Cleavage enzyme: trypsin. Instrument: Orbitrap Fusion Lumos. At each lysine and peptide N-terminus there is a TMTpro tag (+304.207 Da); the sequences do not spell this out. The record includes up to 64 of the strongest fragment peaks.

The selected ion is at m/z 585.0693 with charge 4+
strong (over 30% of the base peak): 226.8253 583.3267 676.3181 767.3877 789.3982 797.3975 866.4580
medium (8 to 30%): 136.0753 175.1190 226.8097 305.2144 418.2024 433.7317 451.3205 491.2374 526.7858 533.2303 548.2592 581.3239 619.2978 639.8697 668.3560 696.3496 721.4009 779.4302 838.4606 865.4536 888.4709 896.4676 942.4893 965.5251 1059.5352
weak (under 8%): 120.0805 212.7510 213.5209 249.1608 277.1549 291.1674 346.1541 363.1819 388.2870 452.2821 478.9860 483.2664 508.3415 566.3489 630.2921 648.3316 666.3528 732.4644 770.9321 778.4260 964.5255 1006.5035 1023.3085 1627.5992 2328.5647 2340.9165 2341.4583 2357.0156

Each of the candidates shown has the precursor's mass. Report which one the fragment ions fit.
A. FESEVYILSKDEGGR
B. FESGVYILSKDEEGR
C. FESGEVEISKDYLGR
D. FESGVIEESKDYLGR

Choose A, FESEVYILSKDEGGR. Ion matches (b and y): 16 for A, 4 for B, 4 for C and 4 for D.

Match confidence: 0.99
Peak annotations: 175.1190 (y1), 418.2024 (y4), 533.2303 (y5), 965.5251 (y6), 483.2664 (y6(2+)), 526.7858 (y7(2+)), 583.3267 (y8(2+)), 639.8697 (y9(2+)), 721.4009 (y10(2+)), 770.9321 (y11(2+)), 452.2821 (b1), 581.3239 (b2), 668.3560 (b3), 797.3975 (b4), 896.4676 (b5), 1059.5352 (b6), 120.0805 (imm. F), 136.0753 (imm. Y), 305.2144 (tag ion)